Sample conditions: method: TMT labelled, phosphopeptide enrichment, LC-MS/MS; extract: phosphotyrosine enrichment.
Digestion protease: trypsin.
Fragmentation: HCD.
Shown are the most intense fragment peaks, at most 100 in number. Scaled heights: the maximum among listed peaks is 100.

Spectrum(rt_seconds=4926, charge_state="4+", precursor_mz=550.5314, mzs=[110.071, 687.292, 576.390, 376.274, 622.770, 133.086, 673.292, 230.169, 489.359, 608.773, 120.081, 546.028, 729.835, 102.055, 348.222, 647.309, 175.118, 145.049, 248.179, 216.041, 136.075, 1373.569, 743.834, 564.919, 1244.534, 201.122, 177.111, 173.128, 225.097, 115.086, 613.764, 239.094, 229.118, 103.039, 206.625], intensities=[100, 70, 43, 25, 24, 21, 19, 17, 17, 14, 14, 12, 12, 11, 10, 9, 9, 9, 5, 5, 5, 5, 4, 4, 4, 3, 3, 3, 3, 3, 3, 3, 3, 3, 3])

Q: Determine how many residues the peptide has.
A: The peptide is 13 residues long.

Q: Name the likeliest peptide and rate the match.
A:
1. (tmt)-LDREY(ph)EEEIHSLK(tmt), probability 0.99

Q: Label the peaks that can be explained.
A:
- 102.055: immonium E
- 110.071: immonium H
- 136.075: immonium Y
- 173.128: SL-28 internal
- 201.122: SL internal
- 216.041: immonium Y(ph)
- 225.097: HS internal
- 230.169: cleaved tag
- 348.222: y4-18(2+)
- 376.274: y1
- 489.359: y2
- 546.028: p-18(4+)
- 576.390: y3
- 613.764: b7-18(2+)
- 622.770: b7(2+)
- 687.292: b8(2+)
- 743.834: b9(2+)
- 1244.534: b7
- 1373.569: b8

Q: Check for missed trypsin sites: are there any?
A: Cleavage did not occur after R3; the total is 1.

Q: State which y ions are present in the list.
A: y1, y2 and y3.

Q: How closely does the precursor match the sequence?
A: Error in ppm: -2.8 (calculated m/z 550.5329).

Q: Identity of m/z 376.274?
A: The peak at m/z 376.274 is the ion y1, which here means the last residue (K), charge 1+.